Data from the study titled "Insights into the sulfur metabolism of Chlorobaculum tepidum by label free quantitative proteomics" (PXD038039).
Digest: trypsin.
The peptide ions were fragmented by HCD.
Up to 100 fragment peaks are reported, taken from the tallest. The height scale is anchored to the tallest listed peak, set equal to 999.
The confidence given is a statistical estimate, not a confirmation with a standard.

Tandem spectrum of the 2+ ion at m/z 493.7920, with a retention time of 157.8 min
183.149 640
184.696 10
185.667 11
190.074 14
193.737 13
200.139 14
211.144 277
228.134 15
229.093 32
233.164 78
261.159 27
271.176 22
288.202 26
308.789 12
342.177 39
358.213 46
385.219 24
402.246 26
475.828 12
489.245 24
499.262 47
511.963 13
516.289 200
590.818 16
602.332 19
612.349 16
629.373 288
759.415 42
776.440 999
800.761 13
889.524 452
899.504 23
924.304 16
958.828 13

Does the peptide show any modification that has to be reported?
No, none.

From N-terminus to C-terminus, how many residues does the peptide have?
8 amino acid residues.

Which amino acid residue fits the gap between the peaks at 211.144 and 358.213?
Gap 147.069: phenylalanine (F), residue mass 147.068.

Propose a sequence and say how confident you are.
PLFINNIR (confidence 99%)

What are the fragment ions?
y2	288.20
y3	402.25
y4	516.29
y5	629.37
y6	776.44
y7	889.52
b2	211.14
b3	358.21
y2-NH3	271.18
y3-NH3	385.22
y4-NH3	499.26
y5-NH3	612.35
y6-NH3	759.42
a2	183.15
internal IN-CO	200.14
internal IN	228.13
internal NN	229.09
internal LF-CO	233.16
internal LF	261.16
internal INN	342.18
internal FINN	489.25

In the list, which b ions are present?
b2 and b3.